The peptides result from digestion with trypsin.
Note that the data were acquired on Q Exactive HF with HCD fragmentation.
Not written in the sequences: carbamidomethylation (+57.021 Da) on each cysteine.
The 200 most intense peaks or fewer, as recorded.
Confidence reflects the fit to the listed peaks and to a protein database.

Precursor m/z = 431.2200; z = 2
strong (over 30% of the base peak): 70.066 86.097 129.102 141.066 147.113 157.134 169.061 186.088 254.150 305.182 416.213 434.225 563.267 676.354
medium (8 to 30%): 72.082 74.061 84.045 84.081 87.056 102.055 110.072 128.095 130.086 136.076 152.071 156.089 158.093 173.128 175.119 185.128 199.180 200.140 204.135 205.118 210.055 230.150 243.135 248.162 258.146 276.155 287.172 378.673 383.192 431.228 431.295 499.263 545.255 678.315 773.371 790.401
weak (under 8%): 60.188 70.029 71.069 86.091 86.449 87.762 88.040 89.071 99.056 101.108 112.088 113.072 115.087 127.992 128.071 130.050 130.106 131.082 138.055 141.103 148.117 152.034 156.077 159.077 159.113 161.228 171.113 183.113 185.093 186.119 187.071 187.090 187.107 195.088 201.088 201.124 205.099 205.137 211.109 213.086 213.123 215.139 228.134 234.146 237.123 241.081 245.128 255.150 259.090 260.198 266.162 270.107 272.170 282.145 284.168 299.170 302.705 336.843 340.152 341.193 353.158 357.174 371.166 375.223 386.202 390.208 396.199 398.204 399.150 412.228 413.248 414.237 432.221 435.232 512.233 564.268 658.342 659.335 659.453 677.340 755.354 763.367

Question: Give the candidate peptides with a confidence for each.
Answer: ANLEEGTK
Chance of being right: 0.99

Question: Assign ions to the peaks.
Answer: 147.11 y1 | 248.16 y2 | 305.18 y3 | 434.23 y4 | 563.27 y5 | 676.35 y6 | 790.40 y7 | 186.09 b2 | 299.17 b3 | 129.10 y1-H2O | 130.09 y1-NH3 | 230.15 y2-H2O | 287.17 y3-H2O | 416.21 y4-H2O | 545.26 y5-H2O | 658.34 y6-H2O | 659.34 y6-NH3 | 773.37 y7-NH3 | 169.06 b2-NH3 | 282.15 b3-NH3 | 158.09 a2 | 131.08 internal-GT-CO | 141.07 internal-GT-H2O | 159.08 internal-GT | 187.07 internal-EG | 200.14 internal-NL-CO | 215.14 internal-LE-CO | 228.13 internal-NL | 241.08 internal-EE-H2O | 243.14 internal-LE | 259.09 internal-EE | 74.06 imm(T) | 84.05 imm(E-H2O) | 84.08 imm(K-NH3) | 86.10 imm(L/I) | 87.06 imm(N) | 101.11 imm(K) | 102.06 imm(E) | 130.11 y1-H2O 13C | 148.12 y1 13C | 187.09 b2 13C | 435.23 y4 13C | 564.27 y5 13C

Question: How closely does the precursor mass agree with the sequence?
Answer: Error in ppm: +1.7 (calculated m/z 431.2193).

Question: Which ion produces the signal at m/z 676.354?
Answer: The signal at m/z 676.354 corresponds to y6, namely the last 6 residues (LEEGTK), charge 1+.